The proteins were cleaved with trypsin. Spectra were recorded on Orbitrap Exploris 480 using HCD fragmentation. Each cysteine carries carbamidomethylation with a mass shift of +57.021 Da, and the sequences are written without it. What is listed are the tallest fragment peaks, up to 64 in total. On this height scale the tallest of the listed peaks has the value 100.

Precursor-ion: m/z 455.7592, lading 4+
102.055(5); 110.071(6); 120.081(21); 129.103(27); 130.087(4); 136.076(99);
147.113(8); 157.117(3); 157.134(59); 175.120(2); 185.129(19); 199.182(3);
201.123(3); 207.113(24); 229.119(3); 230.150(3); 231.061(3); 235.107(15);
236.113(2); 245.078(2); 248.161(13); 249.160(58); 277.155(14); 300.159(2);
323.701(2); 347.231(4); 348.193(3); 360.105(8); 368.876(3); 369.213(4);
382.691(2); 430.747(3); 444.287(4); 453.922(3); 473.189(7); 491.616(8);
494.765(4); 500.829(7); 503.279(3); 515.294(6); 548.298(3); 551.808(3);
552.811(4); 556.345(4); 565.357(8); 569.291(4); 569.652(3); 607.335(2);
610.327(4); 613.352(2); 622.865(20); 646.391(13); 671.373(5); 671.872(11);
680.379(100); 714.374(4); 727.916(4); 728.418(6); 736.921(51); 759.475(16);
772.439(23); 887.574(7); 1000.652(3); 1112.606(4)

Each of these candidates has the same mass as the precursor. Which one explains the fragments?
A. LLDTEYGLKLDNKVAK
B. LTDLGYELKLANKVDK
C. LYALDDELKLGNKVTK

The peptide is LYALDDELKLGNKVTK (C). Matching the b and y ions to the spectrum gives 2 for A, 2 for B and 21 for C.

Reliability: 99%
Fragment matches:
147.113	y1+
248.161	y2+
347.231	y3+
646.391	y6+
323.701	y6++
759.475	y7+
887.574	y8+
444.287	y8++
1000.652	y9+
500.829	y9++
565.357	y10++
622.865	y11++
680.379	y12++
453.922	y12+++
736.921	y13++
491.616	y13+++
772.439	y14++
515.294	y14+++
569.652	y15+++
277.155	b2+
348.193	b3+
129.103	y1-H2O+
130.087	y1-NH3+
230.150	y2-H2O+
556.345	y10-H2O++
671.373	y12-H2O++
671.872	y12-NH3++
727.916	y13-H2O++
249.160	a2+
157.134	int. AL-CO
185.129	int. AL
201.123	int. VT
207.113	int. YA-CO
229.119	int. LD
231.061	int. DD
235.107	int. YA
245.078	int. DE
300.159	int. ALD
360.105	int. DDE
473.189	int. LDDE
102.055	E immonium
136.076	Y immonium
728.418	y13-H2O++ 13C